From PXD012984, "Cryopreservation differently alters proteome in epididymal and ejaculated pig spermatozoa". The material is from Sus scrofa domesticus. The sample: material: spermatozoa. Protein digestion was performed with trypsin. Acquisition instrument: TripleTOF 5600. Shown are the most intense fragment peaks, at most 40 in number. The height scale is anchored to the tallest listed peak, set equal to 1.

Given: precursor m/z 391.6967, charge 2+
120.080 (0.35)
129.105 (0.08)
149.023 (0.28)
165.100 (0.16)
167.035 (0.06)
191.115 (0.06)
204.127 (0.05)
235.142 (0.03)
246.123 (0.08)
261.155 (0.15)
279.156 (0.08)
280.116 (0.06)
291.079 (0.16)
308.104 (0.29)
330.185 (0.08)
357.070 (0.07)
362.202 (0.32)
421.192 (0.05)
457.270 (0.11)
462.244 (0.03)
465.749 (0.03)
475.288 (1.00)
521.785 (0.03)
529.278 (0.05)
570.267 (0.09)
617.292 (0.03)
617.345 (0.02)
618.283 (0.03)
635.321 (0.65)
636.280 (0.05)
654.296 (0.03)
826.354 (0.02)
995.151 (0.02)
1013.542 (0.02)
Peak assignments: 261.155 y3 +GGK, 362.202 y4 +T, 475.288 y5 +L, 635.321 y6 +C(cam), 308.104 b2 +FC(cam), 421.192 b3 +L, 636.280 b6 +TGG, 457.270 y5-H2O, 618.283 y6-NH3, 280.116 a2, 120.080 Imm-F
Possible peptides:
1) FC(cam)LTGGK (0.99)
PTMs: carbamidomethylation on C2
Calculated mass: 781.3793 Da
Matched intensity: 67%
Bonds covered: 5 of 6
Precursor neutral mass: 781.379 Da
Residues whose order the peaks leave open: none